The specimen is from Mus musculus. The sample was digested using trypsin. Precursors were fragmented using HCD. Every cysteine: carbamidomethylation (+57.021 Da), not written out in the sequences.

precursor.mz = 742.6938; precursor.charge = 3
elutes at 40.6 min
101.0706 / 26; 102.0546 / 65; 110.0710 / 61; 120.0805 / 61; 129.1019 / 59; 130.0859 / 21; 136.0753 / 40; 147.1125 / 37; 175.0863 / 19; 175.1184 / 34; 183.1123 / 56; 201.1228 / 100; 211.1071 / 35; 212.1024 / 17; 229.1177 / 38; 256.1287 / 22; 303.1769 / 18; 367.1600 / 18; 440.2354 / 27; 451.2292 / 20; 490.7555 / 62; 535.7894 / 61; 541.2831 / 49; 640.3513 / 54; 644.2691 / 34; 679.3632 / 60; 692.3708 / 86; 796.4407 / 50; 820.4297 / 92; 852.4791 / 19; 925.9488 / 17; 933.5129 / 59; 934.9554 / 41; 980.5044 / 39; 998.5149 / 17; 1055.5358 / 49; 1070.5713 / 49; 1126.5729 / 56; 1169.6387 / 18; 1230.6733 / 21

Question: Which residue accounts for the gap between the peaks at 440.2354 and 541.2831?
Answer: A residue mass of 101.0477, that of threonine (T), matches the observed gap of 101.0477.

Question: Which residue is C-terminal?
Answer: Arginine, symbol R.

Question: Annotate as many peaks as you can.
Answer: 175.1184 [y1], 303.1769 [y3], 440.2354 [y4], 541.2831 [y5], 640.3513 [y6], 796.4407 [y8], 998.5149 [y9], 1055.5358 [y10], 1126.5729 [y11], 934.9554 [y18^2], 229.1177 [b2], 980.5044 [y9-18], 490.7555 [y9-18^2], 925.9488 [y18-18^2], 211.1071 [b2-18], 102.0546 [a1], 201.1228 [a2], 256.1287 [int PGT], 644.2691 [int PGTLCD], 110.0710 [immonium H]

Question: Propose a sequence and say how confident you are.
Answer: EVEPGTLCDVAGW(ox)GVVTHAGR
Probability correct: 0.90

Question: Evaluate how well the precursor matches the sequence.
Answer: The computed m/z is 742.6918; the error is therefore +2.7 ppm.